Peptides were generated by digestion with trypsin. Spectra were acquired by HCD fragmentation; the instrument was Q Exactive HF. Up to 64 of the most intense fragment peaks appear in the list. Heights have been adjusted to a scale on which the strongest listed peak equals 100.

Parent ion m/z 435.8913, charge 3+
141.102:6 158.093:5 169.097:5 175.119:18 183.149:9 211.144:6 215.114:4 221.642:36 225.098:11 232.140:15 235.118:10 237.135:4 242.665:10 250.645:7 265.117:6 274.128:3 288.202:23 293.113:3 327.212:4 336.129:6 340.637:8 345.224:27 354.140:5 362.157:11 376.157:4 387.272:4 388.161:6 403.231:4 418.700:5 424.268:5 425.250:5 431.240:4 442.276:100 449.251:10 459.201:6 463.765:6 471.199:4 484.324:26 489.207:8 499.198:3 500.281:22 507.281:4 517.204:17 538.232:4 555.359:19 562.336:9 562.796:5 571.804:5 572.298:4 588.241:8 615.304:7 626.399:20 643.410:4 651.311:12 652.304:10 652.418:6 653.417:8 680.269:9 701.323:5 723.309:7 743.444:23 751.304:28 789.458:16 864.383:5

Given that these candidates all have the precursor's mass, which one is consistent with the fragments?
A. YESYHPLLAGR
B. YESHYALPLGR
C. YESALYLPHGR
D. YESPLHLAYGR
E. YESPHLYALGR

Option B: YESHYALPLGR.

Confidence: secure, 99%
Matched peaks: 175.119 [y1]; 232.140 [y2]; 345.224 [y3]; 442.276 [y4]; 221.642 [y4²⁺]; 555.359 [y5]; 626.399 [y6]; 789.458 [y7]; 463.765 [y8²⁺]; 507.281 [y9²⁺]; 571.804 [y10²⁺]; 293.113 [b2]; 517.204 [b4]; 680.269 [b5]; 340.637 [b5²⁺]; 751.304 [b6]; 376.157 [b6²⁺]; 864.383 [b7]; 158.093 [y1-NH3]; 215.114 [y2-NH3]; 327.212 [y3-H2O]; 424.268 [y4-H2O]; 425.250 [y4-NH3]; 562.796 [y10-H2O²⁺]; 499.198 [b4-H2O]; 265.117 [a2]; 489.207 [a4]; 723.309 [a6]; 183.149 [int. LP-CO]; 211.144 [int. LP]; 225.098 [int. SH]; 336.129 [int. ESH-H2O]; 354.140 [int. ESH]; 388.161 [int. SHY]; 459.201 [int. SHYA]